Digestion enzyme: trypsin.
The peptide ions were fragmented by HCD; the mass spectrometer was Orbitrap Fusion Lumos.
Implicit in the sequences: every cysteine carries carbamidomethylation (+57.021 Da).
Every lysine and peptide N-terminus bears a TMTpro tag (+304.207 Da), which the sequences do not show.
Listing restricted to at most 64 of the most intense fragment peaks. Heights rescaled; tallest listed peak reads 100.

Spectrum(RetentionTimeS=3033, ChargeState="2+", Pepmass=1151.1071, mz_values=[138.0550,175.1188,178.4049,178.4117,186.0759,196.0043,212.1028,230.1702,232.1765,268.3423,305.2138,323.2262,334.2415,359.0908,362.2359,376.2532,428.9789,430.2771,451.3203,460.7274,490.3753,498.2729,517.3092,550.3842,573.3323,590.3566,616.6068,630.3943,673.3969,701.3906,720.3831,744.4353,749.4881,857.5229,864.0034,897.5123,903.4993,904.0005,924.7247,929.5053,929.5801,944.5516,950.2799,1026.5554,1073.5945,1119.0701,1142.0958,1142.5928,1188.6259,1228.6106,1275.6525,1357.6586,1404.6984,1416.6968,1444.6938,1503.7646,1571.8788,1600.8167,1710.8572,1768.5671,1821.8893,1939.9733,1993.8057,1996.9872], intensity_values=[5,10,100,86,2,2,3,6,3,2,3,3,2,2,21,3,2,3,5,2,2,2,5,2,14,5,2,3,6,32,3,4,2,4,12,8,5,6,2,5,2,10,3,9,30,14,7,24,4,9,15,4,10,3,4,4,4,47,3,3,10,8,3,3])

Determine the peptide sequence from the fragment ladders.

The precursor is at m/z 1151.1071, its charge is 2+, and its neutral mass is 2300.200 Da.

The y ladder begins at 19.018 (water plus a proton) and is read from the C-terminus:
y1 175.1188: +156.1010 = R
y ion 430.2771: +255.1583 = a gap (could be R + V, in either order)
y ion 517.3092: +87.0321 = S
y ion 630.3943: +113.0851 = L/I
y ion 744.4353: +114.0410 = a mass that would fit N, or G + G
y ion 857.5229: +113.0876 = L/I
y ion 944.5516: +87.0287 = S
y ion 1073.5945: +129.0429 = E
y ion 1188.6259: +115.0314 = D
y ion 1275.6525: +87.0266 = S
y ion 1404.6984: +129.0459 = E
y ion 1503.7646: +99.0662 = V
y ion 1600.8167: +97.0521 = P
y ion 1939.9733: +339.1566 = unidentified residues
The gap from the last y ion to the whole peptide (MH+) is 361.23, which corresponds to G with the terminal +304.21

b ladder (N-terminus first), start = proton (1.007):
b1 362.2359: +361.2286 = G with the terminal +304.21
b3 573.3323: +211.0964 = a gap (could be N + P, in either order)
b4 701.3906: +128.0583 = Q
b6 897.5123: +196.1217 = a gap (could be P + V, in either order)
b7 1026.5554: +129.0431 = E
b9 1228.6106: +202.0552 = a gap (could be D + S, in either order)
b10 1357.6586: +129.0480 = E
b11 1444.6938: +87.0352 = S

Together the steps give G[211.0964 Da]QPVESDESL[114.0410 Da]LS[255.1583 Da]R, with each open stretch written as its mass. L stands for leucine or isoleucine, which have the same mass.

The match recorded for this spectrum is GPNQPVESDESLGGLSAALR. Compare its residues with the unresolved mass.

The gap of 211.0964 is PN, calculated 211.096.
The gap of 114.0410 is GG, calculated 114.043.
The gap of 255.1583 is AAL, calculated 255.158.
Its calculated mass is 2300.193 Da, and the precursor gives 2300.200.

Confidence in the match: 99%
Fragment assignments: 175.1188: y1, 430.2771: y4, 517.3092: y5, 630.3943: y6, 744.4353: y8, 857.5229: y9, 944.5516: y10, 1073.5945: y11, 1188.6259: y12, 1275.6525: y13, 1404.6984: y14, 1503.7646: y15, 1600.8167: y16, 1939.9733: y19, 362.2359: b1, 573.3323: b3, 701.3906: b4, 897.5123: b6, 1026.5554: b7, 1228.6106: b9, 1357.6586: b10, 1444.6938: b11, 1710.8572: y17-H2O, 1996.9872: b18-NH3, 334.2415: a1, 673.3969: a4, 1416.6968: a11, 1142.0958: precursor-H2O++, 1142.5928: precursor-NH3++, 212.1028: int(PN), 305.2138: whole tag